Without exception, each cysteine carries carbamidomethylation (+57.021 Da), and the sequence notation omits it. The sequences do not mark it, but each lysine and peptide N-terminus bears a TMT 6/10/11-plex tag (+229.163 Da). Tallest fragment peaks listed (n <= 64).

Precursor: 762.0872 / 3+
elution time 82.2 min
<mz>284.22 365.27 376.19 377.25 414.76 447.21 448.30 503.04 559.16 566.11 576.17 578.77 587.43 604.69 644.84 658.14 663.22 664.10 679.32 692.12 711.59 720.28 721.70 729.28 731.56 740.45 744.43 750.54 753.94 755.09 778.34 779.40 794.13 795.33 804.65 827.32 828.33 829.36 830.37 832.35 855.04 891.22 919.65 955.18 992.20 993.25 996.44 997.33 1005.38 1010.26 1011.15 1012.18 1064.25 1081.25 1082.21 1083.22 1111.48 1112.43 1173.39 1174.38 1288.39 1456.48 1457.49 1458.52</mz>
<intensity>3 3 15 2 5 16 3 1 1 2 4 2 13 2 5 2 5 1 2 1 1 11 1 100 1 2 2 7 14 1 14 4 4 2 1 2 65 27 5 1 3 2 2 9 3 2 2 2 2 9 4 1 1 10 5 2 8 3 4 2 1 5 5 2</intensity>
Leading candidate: TVEVAVPADPANLDSEAK
Match confidence: very high, 99%
Modifications: only the fixed ones
Chemical formula: C94[13C]8H168N22[15N]2O34
Theoretical neutral mass: 2283.2364 Da
Share of listed intensity explained: 76%
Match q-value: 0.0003
Protein: Acetyl-CoA carboxylase 2 (ACACB, O00763)
Location: 2103-2120
Residues whose order the peaks leave open: T1-V4, P7-A8, P10-A11
Peak labels: 376.19 -> y1 +K, 447.21 -> y2 +A, 576.17 -> y3 +E, 663.22 -> y4 +S, 891.22 -> y6 +LD, 1005.38 -> y7 +N, 1173.39 -> y9 +PA, 587.43 -> y9^2+, 644.84 -> y10^2+ +D, 1456.48 -> y12 +PA, 658.14 -> b4, 729.28 -> b5 +A, 828.33 -> b6 +V, 996.44 -> b8 +PA, 1111.48 -> b9 +D, 753.94 -> b13^2+, 955.18 -> b17^2+, 720.28 -> y12-NH3^2+ or y12-H2O^2+, 778.34 -> y5 or y13^2+, 377.25 -> y1 isotope, 448.30 -> y2 isotope, 664.10 -> y4 isotope, 829.36 -> b6 isotope, 997.33 -> b8 isotope, 1112.43 -> b9 isotope, 1174.38 -> y9 isotope, 1457.49 -> y12 isotope

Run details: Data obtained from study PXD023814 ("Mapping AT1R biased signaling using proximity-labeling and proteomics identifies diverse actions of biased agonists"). The biological source of the sample is Homo sapiens. Proteins were proteolysed with trypsin. The technique used to fragment the peptides was CID. Fragment tolerance: 0.5 m/z.